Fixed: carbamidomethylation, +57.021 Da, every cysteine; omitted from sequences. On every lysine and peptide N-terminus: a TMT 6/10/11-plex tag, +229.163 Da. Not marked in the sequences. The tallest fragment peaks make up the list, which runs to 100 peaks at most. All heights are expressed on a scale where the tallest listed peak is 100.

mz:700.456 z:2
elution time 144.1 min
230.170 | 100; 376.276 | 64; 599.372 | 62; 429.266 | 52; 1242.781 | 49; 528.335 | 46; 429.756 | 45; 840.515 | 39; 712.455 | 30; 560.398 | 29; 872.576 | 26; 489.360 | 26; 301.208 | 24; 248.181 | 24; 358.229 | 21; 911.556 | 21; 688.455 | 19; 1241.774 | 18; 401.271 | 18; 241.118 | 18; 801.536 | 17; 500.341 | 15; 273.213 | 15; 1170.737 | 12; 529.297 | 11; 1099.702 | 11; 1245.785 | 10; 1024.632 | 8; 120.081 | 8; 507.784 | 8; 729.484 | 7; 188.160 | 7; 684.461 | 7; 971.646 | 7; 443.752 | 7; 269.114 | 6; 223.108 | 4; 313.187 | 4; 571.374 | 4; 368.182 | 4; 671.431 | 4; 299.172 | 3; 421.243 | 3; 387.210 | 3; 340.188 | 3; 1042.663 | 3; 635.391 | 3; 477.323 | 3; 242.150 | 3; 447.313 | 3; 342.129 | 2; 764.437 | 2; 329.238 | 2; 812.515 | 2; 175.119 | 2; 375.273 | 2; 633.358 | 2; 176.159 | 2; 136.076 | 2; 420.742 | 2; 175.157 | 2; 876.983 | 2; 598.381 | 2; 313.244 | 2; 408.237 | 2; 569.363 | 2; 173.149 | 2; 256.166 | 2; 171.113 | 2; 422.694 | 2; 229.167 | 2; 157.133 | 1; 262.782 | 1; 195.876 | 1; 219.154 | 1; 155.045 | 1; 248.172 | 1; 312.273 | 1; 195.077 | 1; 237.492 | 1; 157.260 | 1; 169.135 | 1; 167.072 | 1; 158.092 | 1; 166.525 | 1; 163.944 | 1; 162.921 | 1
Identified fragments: 171.113 internal-AV, 230.170 intact tag, 242.150 internal-LQ, 273.213 a1, 299.172 internal-GAVA, 301.208 b1, 313.187 internal-ALQ, 358.229 b2, 376.276 y1, 401.271 y5^2, 429.266 b3, 489.360 y2, 500.341 a4, 528.335 b4, 560.398 y3, 571.374 a5, 599.372 b5, 671.431 y4-17, 684.461 a6, 688.455 y4, 712.455 b6, 801.536 y5, 812.515 a7, 840.515 b7, 872.576 y6, 911.556 b8, 971.646 y7, 1024.632 b9, 1099.702 y9
Call: AGAVALQALK
Probability: 99%
Molecular formula: C58[13C]8H116N14[15N]2O16
Monoisotopic mass: 1398.8964 Da
Bonds covered: 9 of 9
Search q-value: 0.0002
Order not fixed by the main ion series: none

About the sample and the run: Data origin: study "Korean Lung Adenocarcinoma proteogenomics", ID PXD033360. The material is from Homo sapiens. Proteins were cut into peptides with trypsin. Acquisition details: instrument Q Exactive, fragmentation HCD.